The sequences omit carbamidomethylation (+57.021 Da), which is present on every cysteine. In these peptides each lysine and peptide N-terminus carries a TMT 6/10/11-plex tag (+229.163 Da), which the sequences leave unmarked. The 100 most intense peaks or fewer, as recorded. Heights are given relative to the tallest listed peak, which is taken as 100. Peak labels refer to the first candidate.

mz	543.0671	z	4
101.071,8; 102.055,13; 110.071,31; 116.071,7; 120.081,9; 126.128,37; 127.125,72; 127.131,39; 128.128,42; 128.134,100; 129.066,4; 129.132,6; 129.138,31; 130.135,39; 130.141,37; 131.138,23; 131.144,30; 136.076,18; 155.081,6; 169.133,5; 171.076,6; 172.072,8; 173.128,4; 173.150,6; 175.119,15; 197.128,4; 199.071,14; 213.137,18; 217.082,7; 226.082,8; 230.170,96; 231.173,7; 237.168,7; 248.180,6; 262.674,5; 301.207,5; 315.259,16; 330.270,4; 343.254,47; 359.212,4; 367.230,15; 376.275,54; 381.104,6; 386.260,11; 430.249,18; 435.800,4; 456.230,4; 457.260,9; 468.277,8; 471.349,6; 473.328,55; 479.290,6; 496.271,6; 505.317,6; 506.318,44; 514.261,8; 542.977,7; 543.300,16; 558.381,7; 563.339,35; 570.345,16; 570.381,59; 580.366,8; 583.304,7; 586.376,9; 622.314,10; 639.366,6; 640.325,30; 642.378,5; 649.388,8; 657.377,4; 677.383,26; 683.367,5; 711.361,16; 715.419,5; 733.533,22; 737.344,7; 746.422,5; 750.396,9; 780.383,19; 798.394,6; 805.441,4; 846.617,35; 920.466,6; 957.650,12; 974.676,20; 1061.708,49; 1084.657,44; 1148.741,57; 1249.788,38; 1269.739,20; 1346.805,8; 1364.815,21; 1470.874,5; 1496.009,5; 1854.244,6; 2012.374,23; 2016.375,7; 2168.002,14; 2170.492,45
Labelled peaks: 101.071 imm Q; 126.128 reporter; 127.125 reporter; 127.131 reporter; 128.128 reporter; 128.134 reporter; 129.132 reporter; 129.138 reporter; 130.135 reporter; 130.141 reporter; 131.138 reporter; 131.144 reporter; 136.076 imm Y; 230.170 whole tag; 231.173 whole tag 13C; 315.259 a1; 343.254 b1; 376.275 y1; 506.318 b2; 563.339 b3; 649.388 a4; 677.383 b4; 733.533 y2; 805.441 b5; 846.617 y3; 920.466 b6; 957.650 y4-NH3; 974.676 y4; 1061.708 y5; 1148.741 y6; 1249.788 y7; 1346.805 y8-H2O; 1364.815 y8
Best candidate: IYGNQDTSSQLKK
How sure: high, 99%
Modified residues: only the fixed ones; Theoretical neutral mass: 2168.2410 Da; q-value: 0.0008; Measured neutral mass: 2168.239 Da; Residues whose order the peaks leave open: none

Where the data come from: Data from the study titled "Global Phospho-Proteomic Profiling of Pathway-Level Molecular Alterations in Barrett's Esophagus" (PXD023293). The sample comes from Homo sapiens. Sample details: material: esophageal biopsy; multiplexed: Barrett's esophagus, paired adjacent normal and non-Barrett's control biopsies. Enzyme: trypsin. Acquisition instrument: Q Exactive HF-X. Processing: isotope clusters collapsed and converted to charge 1; other peaks left as measured.